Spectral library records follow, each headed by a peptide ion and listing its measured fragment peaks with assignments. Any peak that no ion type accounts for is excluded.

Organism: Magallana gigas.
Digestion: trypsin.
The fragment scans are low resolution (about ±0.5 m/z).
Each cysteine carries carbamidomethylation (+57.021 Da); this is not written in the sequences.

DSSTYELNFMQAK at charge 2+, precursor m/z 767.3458
* 346.25  21 <y3>
* 477.24  40 <y4>
* 536.18  16 <b5-H2O>
* 624.37  37 <y5>
* 683.29  25 <b6>
* 738.37  100 <y6>
* 739.36  27 <y6 M+1>
* 758.60  90 <precursor-H2O²⁺>
* 796.43  27 <b7>
* 851.47  72 <y7>
* 852.50  24 <y7 M+1>
* 980.47  94 <y8>
* 981.46  30 <y8 M+1>
* 1057.44  26 <b9>
* 1126.55  55 <y9-NH3>
* 1143.54  50 <y9>
* 1144.52  17 <y9 M+1>
* 1188.51  31 <b10>
* 1316.52  23 <b11>
Conf.: very strong